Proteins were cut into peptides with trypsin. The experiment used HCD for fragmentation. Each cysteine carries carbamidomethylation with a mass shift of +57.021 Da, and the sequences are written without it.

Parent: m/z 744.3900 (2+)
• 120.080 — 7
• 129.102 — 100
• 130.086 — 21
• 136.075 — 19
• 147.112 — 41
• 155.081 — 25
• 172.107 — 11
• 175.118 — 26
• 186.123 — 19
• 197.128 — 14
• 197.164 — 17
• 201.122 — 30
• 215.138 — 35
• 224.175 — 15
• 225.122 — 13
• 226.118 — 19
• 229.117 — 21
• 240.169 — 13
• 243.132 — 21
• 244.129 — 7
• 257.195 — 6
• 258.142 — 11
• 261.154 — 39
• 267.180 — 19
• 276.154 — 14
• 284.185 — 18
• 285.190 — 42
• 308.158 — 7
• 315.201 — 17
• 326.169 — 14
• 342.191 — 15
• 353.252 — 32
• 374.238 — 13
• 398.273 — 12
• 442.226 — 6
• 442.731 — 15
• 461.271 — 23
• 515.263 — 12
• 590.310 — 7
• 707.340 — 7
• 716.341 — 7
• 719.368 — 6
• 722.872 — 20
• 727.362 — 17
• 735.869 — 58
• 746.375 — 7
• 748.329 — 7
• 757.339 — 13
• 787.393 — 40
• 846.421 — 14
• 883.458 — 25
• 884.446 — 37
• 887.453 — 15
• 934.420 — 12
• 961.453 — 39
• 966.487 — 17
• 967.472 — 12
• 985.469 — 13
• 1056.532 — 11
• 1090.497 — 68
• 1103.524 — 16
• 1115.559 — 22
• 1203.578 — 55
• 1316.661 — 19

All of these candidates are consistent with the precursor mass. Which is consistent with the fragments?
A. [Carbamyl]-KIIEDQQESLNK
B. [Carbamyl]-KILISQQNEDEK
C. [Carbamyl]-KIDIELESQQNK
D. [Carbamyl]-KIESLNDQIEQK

A.

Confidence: 0.90
Labelled peaks: 129.102 y1-H2O | 130.086 y1-NH3 | 147.112 y1 | 172.107 b1 | 244.129 y2-NH3 | 257.195 a2 | 261.154 y2 | 267.180 b2-H2O | 285.190 b2 | 374.238 y3 | 398.273 b3 | 461.271 y4 | 590.310 y5 | 735.869 p-NH3 2+ | 846.421 y7 | 961.453 y8 | 1090.497 y9 | 1203.578 y10 | 1316.661 y11